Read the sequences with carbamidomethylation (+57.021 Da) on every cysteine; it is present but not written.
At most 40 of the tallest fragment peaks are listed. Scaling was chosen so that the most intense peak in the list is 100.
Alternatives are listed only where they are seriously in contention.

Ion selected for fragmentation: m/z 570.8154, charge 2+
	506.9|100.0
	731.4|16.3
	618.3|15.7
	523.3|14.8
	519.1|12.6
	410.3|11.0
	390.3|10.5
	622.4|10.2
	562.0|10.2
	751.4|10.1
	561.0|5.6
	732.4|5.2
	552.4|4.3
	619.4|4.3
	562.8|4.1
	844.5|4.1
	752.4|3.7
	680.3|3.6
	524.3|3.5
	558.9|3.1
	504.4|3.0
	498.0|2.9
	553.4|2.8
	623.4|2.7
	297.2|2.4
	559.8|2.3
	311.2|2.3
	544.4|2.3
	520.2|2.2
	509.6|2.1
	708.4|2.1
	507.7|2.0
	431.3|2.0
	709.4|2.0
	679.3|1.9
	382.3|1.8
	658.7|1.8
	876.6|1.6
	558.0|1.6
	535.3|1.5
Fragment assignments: 390.3 y3; 519.1 y4; 618.3 y5; 731.4 y6; 844.5 y7; 506.9 y9^2; 297.2 b4; 410.3 b5; 523.3 b6; 622.4 b7; 751.4 b8; 562.0 p-H2O^2; 520.2 y4 iso1; 524.3 b6 iso1; 619.4 y5 iso1; 623.4 b7 iso1; 732.4 y6 iso1; 752.4 b8 iso1
Plausible peptides:
#1 GAPAILVENEK: 99%
Mods: none | Formula: C50H85N13O17 | Calculated monoisotopic mass: 1139.6186 Da | Intensity explained: 81% | Bond coverage: 6 of 10 | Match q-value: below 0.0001 | Measured neutral mass: 1139.616 Da | Residues the ladder does not order: G1-A2, P3-A4, N9-K11

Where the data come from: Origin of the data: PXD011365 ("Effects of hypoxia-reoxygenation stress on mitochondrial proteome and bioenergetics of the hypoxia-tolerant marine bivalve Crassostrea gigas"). Organism of origin: Magallana gigas. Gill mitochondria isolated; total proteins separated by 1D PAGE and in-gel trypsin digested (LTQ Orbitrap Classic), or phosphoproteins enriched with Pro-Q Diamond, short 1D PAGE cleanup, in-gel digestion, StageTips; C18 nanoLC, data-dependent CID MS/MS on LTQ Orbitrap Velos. The sample: material: gill mitochondria; extract: phosphoprotein-enriched mitochondrial proteins. Proteolysis: trypsin. Low-resolution MS/MS; allow 0.5 m/z on fragment masses.